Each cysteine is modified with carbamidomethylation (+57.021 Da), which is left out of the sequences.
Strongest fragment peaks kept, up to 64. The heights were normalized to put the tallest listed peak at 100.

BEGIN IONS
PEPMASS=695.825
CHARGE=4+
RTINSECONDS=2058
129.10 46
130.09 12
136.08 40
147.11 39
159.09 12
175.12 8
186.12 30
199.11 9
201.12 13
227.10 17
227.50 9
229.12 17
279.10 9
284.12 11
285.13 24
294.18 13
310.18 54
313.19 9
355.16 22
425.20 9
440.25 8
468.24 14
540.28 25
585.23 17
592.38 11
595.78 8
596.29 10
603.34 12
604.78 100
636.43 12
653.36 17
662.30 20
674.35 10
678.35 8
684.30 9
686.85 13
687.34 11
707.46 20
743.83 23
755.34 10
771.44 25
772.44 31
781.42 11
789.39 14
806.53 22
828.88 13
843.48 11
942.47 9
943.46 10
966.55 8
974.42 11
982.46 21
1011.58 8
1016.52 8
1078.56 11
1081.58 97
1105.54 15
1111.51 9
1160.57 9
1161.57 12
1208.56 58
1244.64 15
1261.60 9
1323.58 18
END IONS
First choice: GKPEGAIQNNDGLYDPECDDKGLFK
Probability: 0.99
Modifications: only the fixed ones | Formula: C119H182N32O43S | Theoretical neutral mass: 2779.2759 Da | Share of listed intensity explained: 46% | Bonds covered: 13 of 24 | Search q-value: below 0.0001 | From protein: Epithelial cell adhesion molecule (EPCAM, Q3T0L5) | Position in protein: 82-106 | Taxon: Bos taurus | Residues whose order the peaks leave open: G1-K2, P3-A6, N9-D11, G12-L13, C18-D20, K21-L23
Fragment annotation: 604.78 [y10(2+)], 1208.56 [y10], 129.10 [y1-H2O], 136.08 [imm Y], 147.11 [y1], 186.12 [b2], 540.28 [b6], 743.83 [y12(2+)], 355.16 [PEGA internal], 982.46 [y8], 662.30 [y11(2+)], 1323.58 [y11], 653.36 [b7], 468.24 [PEGAI internal], 828.88 [y14(2+)], 294.18 [y2], 130.09 [y1-NH3], 781.42 [b8], 592.38 [y5], 284.12 [PEG internal], 1111.51 [y9], 595.78 [y10-H2O(2+)]

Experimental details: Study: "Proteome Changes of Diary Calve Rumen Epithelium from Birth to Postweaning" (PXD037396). Sample organism: Bos taurus. Sample details: strain: Holstein; material: rumen epithelium. Proteins were subjected to digestion with trypsin. Which instrument and fragmentation? Q Exactive HF and HCD.